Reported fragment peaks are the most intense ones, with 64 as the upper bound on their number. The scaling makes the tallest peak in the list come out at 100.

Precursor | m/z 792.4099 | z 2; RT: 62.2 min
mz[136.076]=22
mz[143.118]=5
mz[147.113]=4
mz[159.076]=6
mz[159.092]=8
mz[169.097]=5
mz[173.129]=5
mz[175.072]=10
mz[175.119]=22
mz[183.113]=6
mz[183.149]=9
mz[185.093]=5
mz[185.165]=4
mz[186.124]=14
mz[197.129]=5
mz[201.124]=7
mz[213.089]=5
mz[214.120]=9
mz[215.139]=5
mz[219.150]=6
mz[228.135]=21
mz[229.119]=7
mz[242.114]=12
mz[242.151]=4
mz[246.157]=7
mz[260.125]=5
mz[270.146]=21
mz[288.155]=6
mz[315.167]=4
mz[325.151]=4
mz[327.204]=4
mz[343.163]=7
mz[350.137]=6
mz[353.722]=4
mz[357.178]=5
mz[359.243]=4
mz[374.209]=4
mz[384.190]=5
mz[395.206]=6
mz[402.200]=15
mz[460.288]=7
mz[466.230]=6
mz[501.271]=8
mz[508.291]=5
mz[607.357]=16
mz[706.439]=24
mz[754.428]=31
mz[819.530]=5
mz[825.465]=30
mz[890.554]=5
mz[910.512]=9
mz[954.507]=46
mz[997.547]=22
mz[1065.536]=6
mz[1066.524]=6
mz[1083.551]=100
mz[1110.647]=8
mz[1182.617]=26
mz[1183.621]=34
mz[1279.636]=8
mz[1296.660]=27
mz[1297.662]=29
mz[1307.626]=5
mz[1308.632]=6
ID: SSINVEEAFFTLAR 99%
Mass error: +3.9 ppm; Intensity explained: 72%; Bonds covered: 12 of 13; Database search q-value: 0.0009; Precursor neutral mass: 1582.805 Da; Order taken from the database: none
Fragment annotation:
mz[136.076]=22 ?
mz[143.118]=5 ?
mz[147.113]=4 ?
mz[159.076]=6 ?
mz[159.092]=8 ?
mz[169.097]=5 ?
mz[173.129]=5 internal-SI-CO
mz[175.072]=10 b(2)
mz[175.119]=22 y(1)
mz[183.113]=6 internal-SI-H2O
mz[183.149]=9 ?
mz[185.093]=5 ?
mz[185.165]=4 ?
mz[186.124]=14 internal-NV-CO
mz[197.129]=5 internal-TL-H2O
mz[201.124]=7 internal-SI
mz[213.089]=5 ?
mz[214.120]=9 internal-NV
mz[215.139]=5 internal-TL
mz[219.150]=6 ?
mz[228.135]=21 internal-IN
mz[229.119]=7 internal-VE
mz[242.114]=12 ?
mz[242.151]=4 ?
mz[246.157]=7 y(2)
mz[260.125]=5 ?
mz[270.146]=21 b(3)-H2O
mz[288.155]=6 b(3)
mz[315.167]=4 internal-SIN
mz[325.151]=4 internal-NVE-H2O
mz[327.204]=4 internal-INV
mz[343.163]=7 internal-NVE
mz[350.137]=6 ?
mz[353.722]=4 ?
mz[357.178]=5 ?
mz[359.243]=4 y(3)
mz[374.209]=4 ?
mz[384.190]=5 b(4)-H2O
mz[395.206]=6 ?
mz[402.200]=15 b(4)
mz[460.288]=7 y(4)
mz[466.230]=6 ?
mz[501.271]=8 b(5)
mz[508.291]=5 ?
mz[607.357]=16 y(5)
mz[706.439]=24 ?
mz[754.428]=31 y(6)
mz[819.530]=5 ?
mz[825.465]=30 y(7)
mz[890.554]=5 ?
mz[910.512]=9 ?
mz[954.507]=46 y(8)
mz[997.547]=22 ?
mz[1065.536]=6 y(9)-H2O
mz[1066.524]=6 y(9)-NH3
mz[1083.551]=100 y(9)
mz[1110.647]=8 ?
mz[1182.617]=26 y(10)
mz[1183.621]=34 y(10) iso1
mz[1279.636]=8 y(11)-NH3
mz[1296.660]=27 y(11)
mz[1297.662]=29 y(11) iso1
mz[1307.626]=5 ?
mz[1308.632]=6 ?

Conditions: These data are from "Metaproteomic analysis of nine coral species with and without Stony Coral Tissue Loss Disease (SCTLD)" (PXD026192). Sample details: organism: Pseudodiploria strigosa; material: coral nubbin (tissue with skeleton). Proteolytic enzyme: trypsin. Data acquired on Orbitrap Fusion Lumos.